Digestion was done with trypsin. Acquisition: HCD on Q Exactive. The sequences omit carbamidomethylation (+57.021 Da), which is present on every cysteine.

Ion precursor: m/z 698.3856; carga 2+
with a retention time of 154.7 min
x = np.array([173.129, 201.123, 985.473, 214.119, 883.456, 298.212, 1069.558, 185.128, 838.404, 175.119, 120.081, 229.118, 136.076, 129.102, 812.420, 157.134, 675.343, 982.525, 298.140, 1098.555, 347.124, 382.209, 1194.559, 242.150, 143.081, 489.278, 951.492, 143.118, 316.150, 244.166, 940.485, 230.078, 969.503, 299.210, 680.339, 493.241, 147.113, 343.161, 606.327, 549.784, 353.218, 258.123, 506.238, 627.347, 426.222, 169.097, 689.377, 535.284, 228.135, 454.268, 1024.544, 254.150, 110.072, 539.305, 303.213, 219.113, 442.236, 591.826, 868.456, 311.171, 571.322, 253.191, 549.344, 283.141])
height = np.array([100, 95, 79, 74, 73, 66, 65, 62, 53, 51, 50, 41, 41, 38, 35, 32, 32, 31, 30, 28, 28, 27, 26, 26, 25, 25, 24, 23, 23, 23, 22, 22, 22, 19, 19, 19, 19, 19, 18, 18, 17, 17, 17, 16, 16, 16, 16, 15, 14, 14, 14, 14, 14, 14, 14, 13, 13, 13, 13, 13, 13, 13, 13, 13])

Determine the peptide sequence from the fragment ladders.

Given a precursor m/z of 698.3856 and a charge of 2+, the neutral mass equals 1394.757 Da.

y ions: C-terminus first, starting mass water plus a proton (19.018):
y1 175.119: +156.101 = R
y3 426.222: +251.103 = possibly H + N
y4 539.305: +113.083 = L/I
y6 812.420: +273.115 = possibly C(+57.02) + L/I, or S + W
y7 883.456: +71.036 = A
y8 982.525: +99.069 = V
y9 1069.558: +87.033 = S
The gap from the last y ion to the whole peptide (MH+) is 326.21, which corresponds to an unread stretch

b fragments, read from the N-terminus, starting with one proton (1.007):
b2 143.081: +142.074 = a gap consistent with A + A
b3 214.119: +71.038 = A

Across the two ladders, b 214.119 to the complement of y 1069.558: 113.09 = L/I

Together the steps give [142.074 Da]ALSVA[273.115 Da]L[251.103 Da]R, with each open stretch written as its mass. Leu and Ile weigh the same, so both are written L.

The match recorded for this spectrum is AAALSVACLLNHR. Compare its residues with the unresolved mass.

AA accounts for the 142.074 gap (calc. 142.074).
C[Carbamidomethyl]L accounts for the 273.115 gap (calc. 273.115).
NH accounts for the 251.103 gap (calc. 251.102).
The peptide's calculated mass is 1394.745 Da.

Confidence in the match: probable, 90%
Peak assignments: 175.119 (y1 +R), 426.222 (y3 +NH), 539.305 (y4 +L), 812.420 (y6 +CL), 883.456 (y7 +A), 442.236 (y7++), 982.525 (y8 +V), 1069.558 (y9 +S), 535.284 (y9++), 591.826 (y10++ +L), 627.347 (y11++ +A), 143.081 (b2 +AA), 214.119 (b3 +A), 689.377 (parent-H2O++), 110.072 (Imm-H)
Probably co-isolated: LALLFYADGEKR [z=2] - 185.128 (b2), 298.212 (b3), 303.213 (y2), 489.278 (y4), 675.343 (y6), 838.404 (y7), 985.473 (y8), 1098.555 (y9)